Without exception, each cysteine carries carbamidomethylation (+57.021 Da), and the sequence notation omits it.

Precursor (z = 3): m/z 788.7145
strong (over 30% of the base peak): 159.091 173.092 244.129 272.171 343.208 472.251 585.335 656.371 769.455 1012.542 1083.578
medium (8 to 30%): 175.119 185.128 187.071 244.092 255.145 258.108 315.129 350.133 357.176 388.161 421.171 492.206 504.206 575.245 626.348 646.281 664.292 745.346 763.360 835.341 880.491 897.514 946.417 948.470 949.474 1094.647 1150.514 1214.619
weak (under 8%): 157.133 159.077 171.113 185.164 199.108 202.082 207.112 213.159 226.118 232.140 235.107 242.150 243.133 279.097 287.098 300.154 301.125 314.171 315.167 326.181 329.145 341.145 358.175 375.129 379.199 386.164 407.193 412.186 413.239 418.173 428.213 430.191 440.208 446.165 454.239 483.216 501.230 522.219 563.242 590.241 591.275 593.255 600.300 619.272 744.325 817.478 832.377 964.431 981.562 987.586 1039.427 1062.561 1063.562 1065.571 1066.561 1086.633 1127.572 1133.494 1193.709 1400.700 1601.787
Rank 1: TAAYDAAVSNWMADQLALEAPR - 99%
Elemental formula: C103H158N28O34S; Bond coverage: 19 of 21; Protein's organism: Ruegeria pomeroyi; Observed mass: 2363.122 Da; Residues whose order the peaks leave open: T1-A2, S9-N10
What each peak is: 175.12 = y1 +R, 272.17 = y2 +P, 343.21 = y3 +A, 472.25 = y4 +E, 585.34 = y5 +L, 656.37 = y6 +A, 769.46 = y7 +L, 897.51 = y8 +Q, 1012.54 = y9 +D, 1083.58 = y10 +A, 1214.62 = y11 +M, 1400.70 = y12 +W, 173.09 = b2 +TA, 244.13 = b3 +A, 407.19 = b4 +Y, 522.22 = b5 +D, 593.26 = b6 +A, 664.29 = b7 +A, 763.36 = b8 +V, 964.43 = b10 +SN, 1150.51 = b11 +W, 255.15 = y2-NH3, 326.18 = y3-NH3, 454.24 = y4-H2O, 880.49 = y8-NH3, 1065.57 = y10-H2O, 1066.56 = y10-NH3, 226.12 = b3-H2O, 504.21 = b5-H2O, 575.25 = b6-H2O, 646.28 = b7-H2O, 745.35 = b8-H2O, 832.38 = b9-H2O, 946.42 = b10-H2O, 1133.49 = b11-NH3, 379.20 = a4, 157.13 = int LA-CO, 159.08 = int DA-CO, 171.11 = int AV, 185.13 = int LA, 187.07 = int DA, 202.08 = int SN, 207.11 = int AY-CO, 235.11 = int AY, 242.15 = int QL, 243.13 = int LE, 244.09 = int DQ, 258.11 = int DAA, 279.10 = int YD, 314.17 = int ALE, 315.13 = int ADQ, 350.13 = int AYD, 357.18 = int DQL, 388.16 = int SNW, 421.17 = int AAYD, 428.21 = int ADQL, 159.09 = immonium W

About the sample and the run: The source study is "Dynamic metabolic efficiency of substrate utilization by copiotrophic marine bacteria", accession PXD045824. The study's record names Alteromonas macleodii and Ruegeria pomeroyi DSS-3. The sample: strain: DSS-3; material: cells; medium: glucose + acetate. Peptides were generated by digestion with trypsin. The instrument was Orbitrap Fusion.